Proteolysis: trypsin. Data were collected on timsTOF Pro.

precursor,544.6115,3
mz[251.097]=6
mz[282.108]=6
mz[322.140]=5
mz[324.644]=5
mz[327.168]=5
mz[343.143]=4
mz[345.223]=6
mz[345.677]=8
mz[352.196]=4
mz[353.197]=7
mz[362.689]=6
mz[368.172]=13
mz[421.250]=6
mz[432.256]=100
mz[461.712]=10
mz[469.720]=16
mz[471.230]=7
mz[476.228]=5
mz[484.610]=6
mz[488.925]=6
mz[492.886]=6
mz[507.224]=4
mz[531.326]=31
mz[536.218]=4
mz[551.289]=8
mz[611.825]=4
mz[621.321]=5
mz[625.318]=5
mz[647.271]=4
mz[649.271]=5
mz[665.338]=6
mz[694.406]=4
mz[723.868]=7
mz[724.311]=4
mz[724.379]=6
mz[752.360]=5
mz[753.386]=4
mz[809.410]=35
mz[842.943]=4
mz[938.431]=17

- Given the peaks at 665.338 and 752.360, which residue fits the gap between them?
  The gap comes to 87.022. The residue that fits is serine (S), residue mass 87.032.

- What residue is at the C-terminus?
  Arginine (R).

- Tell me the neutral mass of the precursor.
  Neutral mass: 1630.813 Da; formula: (m/z − 1.00728) × 3.

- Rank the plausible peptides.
  ITHAQNSADYVSIGR 0.99

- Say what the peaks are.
  432.26: y4, 809.41: y7, 531.33: y5, 938.43: b9, 469.72: b9 2+, 368.17: b7-NH3 2+, 551.29: b5, 345.22: y3, 665.34: b6, 752.36: b7, 352.20: b3

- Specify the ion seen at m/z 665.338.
  m/z 665.338: b6, the first 6 residues (ITHAQN), charge 1+.